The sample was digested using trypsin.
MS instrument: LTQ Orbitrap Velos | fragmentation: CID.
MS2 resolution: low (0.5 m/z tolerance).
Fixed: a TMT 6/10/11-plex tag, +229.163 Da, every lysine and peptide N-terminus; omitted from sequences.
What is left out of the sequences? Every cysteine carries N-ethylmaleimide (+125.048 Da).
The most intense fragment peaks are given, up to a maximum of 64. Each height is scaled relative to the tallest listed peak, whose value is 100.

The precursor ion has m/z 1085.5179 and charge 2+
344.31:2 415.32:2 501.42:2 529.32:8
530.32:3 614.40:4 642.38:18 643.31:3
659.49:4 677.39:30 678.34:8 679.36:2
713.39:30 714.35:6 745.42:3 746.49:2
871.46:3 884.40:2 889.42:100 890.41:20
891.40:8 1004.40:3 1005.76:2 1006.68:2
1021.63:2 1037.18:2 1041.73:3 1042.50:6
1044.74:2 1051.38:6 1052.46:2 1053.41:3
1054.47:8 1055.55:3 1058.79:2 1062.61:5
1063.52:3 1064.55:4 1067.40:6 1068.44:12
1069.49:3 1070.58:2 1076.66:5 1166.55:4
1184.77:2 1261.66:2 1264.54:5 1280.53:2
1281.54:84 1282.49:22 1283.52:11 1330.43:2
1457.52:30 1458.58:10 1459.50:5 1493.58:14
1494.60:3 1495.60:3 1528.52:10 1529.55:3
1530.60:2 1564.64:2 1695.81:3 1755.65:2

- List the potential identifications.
  NANLAPCGADPDASWGTR (99%)

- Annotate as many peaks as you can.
  677.39 -> y6 | 889.42 -> y8 | 1004.40 -> y9 | 1457.52 -> y13 | 1528.52 -> y14 | 1755.65 -> y16 | 344.31 -> b1 | 415.32 -> b2 | 529.32 -> b3 | 642.38 -> b4 | 713.39 -> b5 | 1166.55 -> b9 | 1281.54 -> b10 | 1493.58 -> b12 | 1564.64 -> b13 | 871.46 -> y8-H2O | 1021.63 -> b7-NH3 | 1264.54 -> b10-NH3 | 614.40 -> a4 | 1067.40 -> a8 | 1076.66 -> prec-H2O++ | 530.32 -> b3 iso1 | 643.31 -> b4 iso1 | 678.34 -> y6 iso1 | 714.35 -> b5 iso1 | 890.41 -> y8 iso1 | 1282.49 -> b10 iso1 | 1458.58 -> y13 iso1 | 1494.60 -> b12 iso1 | 1529.55 -> y14 iso1

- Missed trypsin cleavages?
  Zero.